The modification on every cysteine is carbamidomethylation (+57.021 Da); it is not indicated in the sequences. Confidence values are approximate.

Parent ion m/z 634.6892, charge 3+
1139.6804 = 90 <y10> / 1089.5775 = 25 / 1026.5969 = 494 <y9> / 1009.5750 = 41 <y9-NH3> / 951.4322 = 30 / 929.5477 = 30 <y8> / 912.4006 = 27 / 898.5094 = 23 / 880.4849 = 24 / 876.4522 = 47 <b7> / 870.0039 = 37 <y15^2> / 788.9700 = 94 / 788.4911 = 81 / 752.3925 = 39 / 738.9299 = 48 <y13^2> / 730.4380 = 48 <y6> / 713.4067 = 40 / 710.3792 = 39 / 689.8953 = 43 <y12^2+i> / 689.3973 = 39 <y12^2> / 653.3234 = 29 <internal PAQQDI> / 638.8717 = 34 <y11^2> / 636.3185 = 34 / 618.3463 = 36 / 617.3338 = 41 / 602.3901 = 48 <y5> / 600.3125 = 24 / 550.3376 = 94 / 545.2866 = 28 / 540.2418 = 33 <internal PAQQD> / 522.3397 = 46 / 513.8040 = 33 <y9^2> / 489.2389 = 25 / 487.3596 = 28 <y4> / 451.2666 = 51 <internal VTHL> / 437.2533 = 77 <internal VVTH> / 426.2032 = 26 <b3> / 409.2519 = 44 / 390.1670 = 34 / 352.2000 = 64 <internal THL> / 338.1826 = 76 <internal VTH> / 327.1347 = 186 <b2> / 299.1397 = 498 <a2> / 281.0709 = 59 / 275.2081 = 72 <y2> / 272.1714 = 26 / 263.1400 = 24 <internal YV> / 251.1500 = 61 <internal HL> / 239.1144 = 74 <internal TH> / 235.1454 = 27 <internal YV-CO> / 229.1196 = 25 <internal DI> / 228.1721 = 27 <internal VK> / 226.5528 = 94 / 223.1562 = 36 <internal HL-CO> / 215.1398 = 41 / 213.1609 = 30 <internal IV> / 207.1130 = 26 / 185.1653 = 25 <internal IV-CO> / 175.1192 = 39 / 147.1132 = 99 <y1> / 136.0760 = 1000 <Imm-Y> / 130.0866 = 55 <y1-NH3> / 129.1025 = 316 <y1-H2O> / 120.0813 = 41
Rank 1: YYVVTHLPAQQDIVKK - almost certain
PTMs: none
Molecular formula: C89H140N22O24
Mass error: +2.5 ppm
Bond coverage: 13 of 15
Protein match: tRNA (guanine-N(1)-)-methyltransferase C-terminal domain-containing protein (Ferpe_0926, H9UBZ4)
Organism: Fervidobacterium pennivorans
Residues the ladder does not order: A9-Q10, I13-V14

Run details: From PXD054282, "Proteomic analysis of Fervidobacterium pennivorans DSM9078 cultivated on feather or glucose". organism=Fervidobacterium pennivorans DSM 9078. The sample: strain: DSM 9078; genome: CP003260. Enzymatic digestion was performed using trypsin. These spectra were measured on Orbitrap Exploris 480.